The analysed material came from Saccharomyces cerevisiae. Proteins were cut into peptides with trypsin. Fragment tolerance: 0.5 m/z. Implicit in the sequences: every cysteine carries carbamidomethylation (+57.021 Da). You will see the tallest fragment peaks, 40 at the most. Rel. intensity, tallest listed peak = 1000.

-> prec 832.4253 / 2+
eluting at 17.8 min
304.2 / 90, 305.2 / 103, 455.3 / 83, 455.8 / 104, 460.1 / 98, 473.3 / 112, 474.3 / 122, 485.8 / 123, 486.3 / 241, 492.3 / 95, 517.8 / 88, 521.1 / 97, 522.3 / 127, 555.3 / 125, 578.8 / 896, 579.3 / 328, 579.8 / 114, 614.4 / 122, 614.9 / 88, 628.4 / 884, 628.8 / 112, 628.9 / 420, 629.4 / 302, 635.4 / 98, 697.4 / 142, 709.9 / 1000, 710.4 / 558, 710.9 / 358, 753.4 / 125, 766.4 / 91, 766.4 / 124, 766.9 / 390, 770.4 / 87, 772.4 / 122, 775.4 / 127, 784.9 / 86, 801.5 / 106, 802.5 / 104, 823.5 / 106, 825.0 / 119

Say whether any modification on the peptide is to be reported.
No modifications to list.

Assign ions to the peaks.
b2 at 304.2 | b6 at 770.4 | b10^2+ at 578.8 | b11^2+ at 628.4 | b12^2+ at 709.9 | b6-NH3 at 753.4 | p-H2O^2+ at 823.5

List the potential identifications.
1) FRHELSSLADVYIN, probability 99%

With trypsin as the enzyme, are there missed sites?
n = 1; after R2.

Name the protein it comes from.
Phosphoglycerate kinase (PGK1, P00560), residues 148 to 161.

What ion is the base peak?
Peak at m/z 709.9, assigned b12^2+: the first 12 residues (FRHELSSLADVY), charge 2+.